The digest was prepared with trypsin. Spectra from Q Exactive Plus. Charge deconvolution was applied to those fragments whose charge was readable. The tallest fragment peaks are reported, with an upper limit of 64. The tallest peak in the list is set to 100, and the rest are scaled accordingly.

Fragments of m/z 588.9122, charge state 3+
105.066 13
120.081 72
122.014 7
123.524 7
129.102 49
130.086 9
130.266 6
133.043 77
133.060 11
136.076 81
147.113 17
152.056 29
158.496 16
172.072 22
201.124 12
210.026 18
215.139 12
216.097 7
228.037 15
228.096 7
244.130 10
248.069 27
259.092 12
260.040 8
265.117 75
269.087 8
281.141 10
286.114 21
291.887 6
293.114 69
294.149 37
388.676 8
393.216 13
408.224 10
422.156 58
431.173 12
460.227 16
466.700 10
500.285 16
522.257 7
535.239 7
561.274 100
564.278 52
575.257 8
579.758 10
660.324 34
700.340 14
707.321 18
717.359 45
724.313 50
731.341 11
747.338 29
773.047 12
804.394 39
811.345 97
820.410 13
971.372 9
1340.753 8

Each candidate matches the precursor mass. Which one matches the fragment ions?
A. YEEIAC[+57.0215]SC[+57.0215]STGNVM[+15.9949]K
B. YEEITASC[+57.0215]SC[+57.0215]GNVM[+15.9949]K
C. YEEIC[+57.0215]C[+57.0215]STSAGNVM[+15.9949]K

B = YEEITASC[+57.0215]SC[+57.0215]GNVM[+15.9949]K. Looking at matched b and y ions, we get 7 for A, 11 for B and 7 for C.

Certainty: near certain
Fragment assignments: 811.345 [y7]; 136.076 [imm(Y)]; 133.043 [imm(C(cam))]; 265.117 [a2]; 293.114 [b2]; 422.156 [b3]; 564.278 [y5]; 724.313 [y6]; 129.102 [y1-18]; 294.149 [y2]; 248.069 [internal SC[+57.0215]]; 172.072 [internal GN]; 707.321 [b6]; 147.113 [y1]; 500.285 [y5-64]; 393.216 [y3]; 259.092 [internal EE]; 431.173 [internal C[+57.0215]GNV]; 215.139 [internal IT]; 971.372 [y8]; 130.086 [y1-17]; 535.239 [b4]